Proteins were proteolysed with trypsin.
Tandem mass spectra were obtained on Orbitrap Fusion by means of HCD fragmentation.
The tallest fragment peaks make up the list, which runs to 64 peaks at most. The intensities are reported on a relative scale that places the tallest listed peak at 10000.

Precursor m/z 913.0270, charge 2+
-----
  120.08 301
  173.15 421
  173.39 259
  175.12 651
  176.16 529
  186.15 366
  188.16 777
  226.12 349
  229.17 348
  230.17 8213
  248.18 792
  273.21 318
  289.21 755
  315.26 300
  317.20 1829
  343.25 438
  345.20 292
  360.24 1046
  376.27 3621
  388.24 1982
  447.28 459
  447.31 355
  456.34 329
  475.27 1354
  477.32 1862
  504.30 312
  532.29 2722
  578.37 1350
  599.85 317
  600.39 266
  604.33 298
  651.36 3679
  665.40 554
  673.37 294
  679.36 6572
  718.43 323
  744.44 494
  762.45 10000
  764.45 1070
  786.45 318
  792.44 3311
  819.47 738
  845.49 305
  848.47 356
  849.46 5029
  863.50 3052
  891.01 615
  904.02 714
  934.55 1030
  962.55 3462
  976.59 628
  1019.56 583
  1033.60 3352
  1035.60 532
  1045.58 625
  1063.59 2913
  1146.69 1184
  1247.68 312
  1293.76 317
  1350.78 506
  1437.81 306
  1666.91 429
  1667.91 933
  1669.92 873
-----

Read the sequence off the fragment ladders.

Precursor record: m/z 913.0270 | charge 2+ | neutral mass 1824.039 Da.

Beginning at water plus a proton (19.018), read the y ions from the C-terminus:
y1 376.27: +357.25 = K(+229.16)
y2 477.32: +101.05 = T
y3 578.37: +101.05 = T
y4 665.40: +87.03 = S
y5 762.45: +97.05 = P
y6 863.50: +101.05 = T
y7 976.59: +113.09 = L/I
y8 1033.60: +57.01 = G
y9 1146.69: +113.09 = L/I
y10 1293.76: +147.07 = F
y11 1350.78: +57.02 = G
y12 1437.81: +87.03 = S
Spacing between the final y ion and MH+: 387.24 = a gap consistent with A + S, or G + T, after taking off the terminal +229.16

b ions read from the N-terminal end; the starting point is a proton (1.007):
b1 317.20: +316.19 = S with the terminal +229.16
b2 388.24: +71.04 = A
b3 475.27: +87.03 = S
b4 532.29: +57.02 = G
b5 679.36: +147.07 = F
b6 792.44: +113.08 = L/I
b7 849.46: +57.02 = G
b8 962.55: +113.09 = L/I
b9 1063.59: +101.04 = T
b11 1247.68: +184.09 = a gap consistent with P + S
Delta (MH+ - H2O - last b): 559.36 = residues left unassigned

For the matched peptide, [+229.1629]-SASGFIGLTPSTTK[+229.1629], the calculated mass is 1824.040 Da. Telling L from I takes more than these masses.

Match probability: 0.99
Assignments: 376.27 [y1]; 477.32 [y2]; 578.37 [y3]; 665.40 [y4]; 762.45 [y5]; 863.50 [y6]; 976.59 [y7]; 1033.60 [y8]; 1146.69 [y9]; 1293.76 [y10]; 1350.78 [y11]; 1437.81 [y12]; 317.20 [b1]; 388.24 [b2]; 475.27 [b3]; 532.29 [b4]; 679.36 [b5]; 792.44 [b6]; 849.46 [b7]; 962.55 [b8]; 1063.59 [b9]; 1247.68 [b11]; 744.44 [y5-H2O]; 845.49 [y6-H2O]; 1045.58 [b9-H2O]; 289.21 [a1]; 360.24 [a2]; 447.28 [a3]; 504.30 [a4]; 651.36 [a5]; 764.45 [a6]; 934.55 [a8]; 1035.60 [a9]; 904.02 [precursor-H2O 2+]; 120.08 [immonium F]; 230.17 [whole tag]